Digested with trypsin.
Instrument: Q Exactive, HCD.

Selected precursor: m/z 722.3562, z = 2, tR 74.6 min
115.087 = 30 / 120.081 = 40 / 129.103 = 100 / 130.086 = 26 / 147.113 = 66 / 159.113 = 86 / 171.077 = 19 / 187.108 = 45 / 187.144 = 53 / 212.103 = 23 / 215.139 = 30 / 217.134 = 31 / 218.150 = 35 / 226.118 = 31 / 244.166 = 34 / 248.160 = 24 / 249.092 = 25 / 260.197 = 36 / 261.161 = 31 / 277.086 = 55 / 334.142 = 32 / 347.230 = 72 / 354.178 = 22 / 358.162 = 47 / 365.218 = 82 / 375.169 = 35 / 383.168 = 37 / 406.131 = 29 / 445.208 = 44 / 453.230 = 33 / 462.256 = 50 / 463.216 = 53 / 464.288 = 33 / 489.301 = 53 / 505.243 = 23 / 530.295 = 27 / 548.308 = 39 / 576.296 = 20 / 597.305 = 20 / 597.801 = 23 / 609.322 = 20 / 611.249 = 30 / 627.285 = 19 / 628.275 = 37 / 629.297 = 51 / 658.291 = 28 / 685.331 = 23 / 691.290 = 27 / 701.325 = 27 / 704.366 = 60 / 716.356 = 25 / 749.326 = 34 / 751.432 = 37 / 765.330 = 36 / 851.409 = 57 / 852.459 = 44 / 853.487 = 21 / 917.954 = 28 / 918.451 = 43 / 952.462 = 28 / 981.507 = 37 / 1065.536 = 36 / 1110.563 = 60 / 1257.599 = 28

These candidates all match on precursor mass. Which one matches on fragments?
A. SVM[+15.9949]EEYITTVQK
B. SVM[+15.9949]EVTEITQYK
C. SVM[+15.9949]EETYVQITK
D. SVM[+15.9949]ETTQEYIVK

(C)
For the b and y ions, the match counts are 7 for A, 7 for B, 9 for C and 7 for D.

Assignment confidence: 99%
Ion assignments:
m/z 147.113: y1
m/z 248.160: y2
m/z 489.301: y4
m/z 751.432: y6
m/z 1110.563: y9
m/z 1257.599: y10
m/z 629.297: y10++
m/z 187.108: b2
m/z 334.142: b3
m/z 129.103: y1-H2O
m/z 130.086: y1-NH3
m/z 597.305: y10-CH4SO++
m/z 159.113: a2